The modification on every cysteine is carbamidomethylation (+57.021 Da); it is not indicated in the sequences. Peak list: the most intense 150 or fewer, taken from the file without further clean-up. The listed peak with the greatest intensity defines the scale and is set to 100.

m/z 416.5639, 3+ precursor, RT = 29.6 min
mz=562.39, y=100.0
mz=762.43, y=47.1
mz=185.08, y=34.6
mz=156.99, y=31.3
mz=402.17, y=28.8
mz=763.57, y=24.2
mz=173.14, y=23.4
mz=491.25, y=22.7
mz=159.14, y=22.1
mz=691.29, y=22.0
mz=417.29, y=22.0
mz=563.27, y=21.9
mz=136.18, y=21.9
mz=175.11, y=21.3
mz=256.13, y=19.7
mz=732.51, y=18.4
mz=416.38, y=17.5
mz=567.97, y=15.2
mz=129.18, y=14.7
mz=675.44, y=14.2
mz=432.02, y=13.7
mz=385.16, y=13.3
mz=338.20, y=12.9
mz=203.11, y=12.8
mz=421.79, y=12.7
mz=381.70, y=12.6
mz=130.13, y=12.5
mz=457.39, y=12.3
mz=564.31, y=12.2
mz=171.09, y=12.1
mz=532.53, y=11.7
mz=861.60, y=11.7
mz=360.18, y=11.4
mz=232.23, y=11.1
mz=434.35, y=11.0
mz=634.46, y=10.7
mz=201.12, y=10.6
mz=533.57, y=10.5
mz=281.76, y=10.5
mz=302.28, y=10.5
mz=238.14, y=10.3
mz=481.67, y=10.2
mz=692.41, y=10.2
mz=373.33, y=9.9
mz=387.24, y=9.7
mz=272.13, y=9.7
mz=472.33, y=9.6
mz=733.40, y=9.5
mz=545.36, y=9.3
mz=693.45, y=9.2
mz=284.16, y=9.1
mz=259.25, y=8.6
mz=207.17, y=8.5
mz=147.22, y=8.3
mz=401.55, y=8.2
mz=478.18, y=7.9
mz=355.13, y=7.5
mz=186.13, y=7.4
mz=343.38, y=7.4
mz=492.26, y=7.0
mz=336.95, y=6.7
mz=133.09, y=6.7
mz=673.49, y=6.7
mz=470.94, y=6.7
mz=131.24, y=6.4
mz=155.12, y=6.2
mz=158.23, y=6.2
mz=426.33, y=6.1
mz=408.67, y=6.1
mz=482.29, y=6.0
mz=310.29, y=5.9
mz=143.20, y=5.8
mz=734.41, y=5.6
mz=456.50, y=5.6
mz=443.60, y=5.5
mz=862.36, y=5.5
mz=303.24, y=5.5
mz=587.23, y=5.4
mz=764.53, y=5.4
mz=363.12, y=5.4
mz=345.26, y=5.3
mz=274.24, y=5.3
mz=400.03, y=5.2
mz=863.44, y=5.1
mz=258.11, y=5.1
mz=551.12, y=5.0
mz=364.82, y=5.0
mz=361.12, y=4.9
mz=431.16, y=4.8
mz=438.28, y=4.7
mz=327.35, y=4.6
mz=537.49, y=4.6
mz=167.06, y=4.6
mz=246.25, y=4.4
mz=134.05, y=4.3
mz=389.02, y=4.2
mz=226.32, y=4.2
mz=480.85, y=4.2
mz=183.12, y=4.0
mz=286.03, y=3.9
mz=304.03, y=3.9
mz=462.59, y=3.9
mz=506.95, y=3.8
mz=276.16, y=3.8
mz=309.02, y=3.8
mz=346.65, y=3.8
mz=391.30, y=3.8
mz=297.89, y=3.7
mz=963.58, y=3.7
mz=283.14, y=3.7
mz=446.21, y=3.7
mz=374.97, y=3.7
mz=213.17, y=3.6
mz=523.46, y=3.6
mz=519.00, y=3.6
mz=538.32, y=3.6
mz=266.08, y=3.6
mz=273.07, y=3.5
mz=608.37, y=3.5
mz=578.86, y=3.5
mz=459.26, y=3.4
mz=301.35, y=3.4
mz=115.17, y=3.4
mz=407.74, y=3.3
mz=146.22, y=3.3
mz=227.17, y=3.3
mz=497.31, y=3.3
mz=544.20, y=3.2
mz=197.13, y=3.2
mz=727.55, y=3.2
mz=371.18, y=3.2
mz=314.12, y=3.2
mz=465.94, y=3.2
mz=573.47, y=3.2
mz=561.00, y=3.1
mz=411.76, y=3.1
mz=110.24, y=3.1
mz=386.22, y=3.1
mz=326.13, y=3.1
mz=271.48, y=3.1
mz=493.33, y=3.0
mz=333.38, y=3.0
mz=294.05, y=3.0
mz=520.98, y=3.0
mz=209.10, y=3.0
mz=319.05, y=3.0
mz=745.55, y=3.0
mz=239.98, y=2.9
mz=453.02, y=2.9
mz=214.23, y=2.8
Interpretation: IATTVAEAMGRK [99%]
Modified residues: none
Chemical formula: C52H94N16O17S
Error: -0.4 ppm
Intensity explained: 30%
Backbone bonds with an ion: 10 of 11
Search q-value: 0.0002
Observed mass: 1246.670 Da
Fragment matches: y1 = 147.22, a2 = 156.99, b2 = 185.08, y3 = 360.18, y7(2+) = 381.70, b4 = 387.24, y9(2+) = 481.67, y4 = 491.25, y4 M+1 = 492.26, y10(2+) = 532.53, y5 = 562.39, y5 M+1 = 563.27, y11(2+) = 567.97, y6 = 691.29, y6 M+1 = 692.41, y7 = 762.43, y7 M+1 = 763.57

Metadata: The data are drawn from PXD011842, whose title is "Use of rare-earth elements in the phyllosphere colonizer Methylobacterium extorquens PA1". Biological source: Methylorubrum extorquens PA1. Conditions of this sample: strain: PA1; material: bacterial cells; setting: in planta (Arabidopsis thaliana phyllosphere). Protein digestion was performed with trypsin. Measured on Orbitrap Fusion (HCD). Expect fragment mass errors of up to 0.5 m/z.